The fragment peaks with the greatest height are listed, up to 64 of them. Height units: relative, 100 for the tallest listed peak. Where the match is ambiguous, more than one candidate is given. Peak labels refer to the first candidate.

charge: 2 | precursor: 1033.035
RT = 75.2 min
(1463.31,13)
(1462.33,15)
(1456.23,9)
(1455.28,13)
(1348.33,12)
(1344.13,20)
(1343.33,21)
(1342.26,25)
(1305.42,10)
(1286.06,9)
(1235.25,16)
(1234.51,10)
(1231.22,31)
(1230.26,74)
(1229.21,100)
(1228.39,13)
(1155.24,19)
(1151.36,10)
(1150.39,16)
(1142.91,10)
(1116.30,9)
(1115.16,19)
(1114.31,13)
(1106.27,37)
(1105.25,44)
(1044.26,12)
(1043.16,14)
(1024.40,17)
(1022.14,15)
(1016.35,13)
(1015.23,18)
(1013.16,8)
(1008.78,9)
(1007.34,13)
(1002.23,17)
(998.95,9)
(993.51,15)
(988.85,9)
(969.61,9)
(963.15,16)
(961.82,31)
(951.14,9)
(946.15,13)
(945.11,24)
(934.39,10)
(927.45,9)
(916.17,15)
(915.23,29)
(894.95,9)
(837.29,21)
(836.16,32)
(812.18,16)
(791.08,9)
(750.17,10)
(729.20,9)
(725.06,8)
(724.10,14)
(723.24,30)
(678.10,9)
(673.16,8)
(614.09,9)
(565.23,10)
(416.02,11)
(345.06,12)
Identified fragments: y3 345.06, y4 416.02, y6 614.09, y7 729.20, y9 915.23, y10 1043.16, y11 1114.31, y12 1229.21, y13 1342.26, y17(2+) 894.95, b6 723.24, b7 836.16, b8 951.14, b9 1022.14, b10 1150.39, b6 iso1 724.10, b7 iso1 837.29, y9 iso1 916.17, b10 iso1 1151.36, y12 iso1 1230.26, y13 iso1 1343.33
Call: LYGEFLIN(deam)AQGEDVVAGIR (0.95)
Modified residues: deamidation on N8 | Monoisotopic mass: 2064.0528 Da | Share of listed intensity explained: 44% | Neutral mass: 2064.055 Da | Stretches of unproven order: L1-Y2, G3-L6, G11-E12, G17-R19

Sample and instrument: The protein sample was treated with trypsin for digestion. Fragmented by CID. Fragment m/z values are accurate only to about 0.5.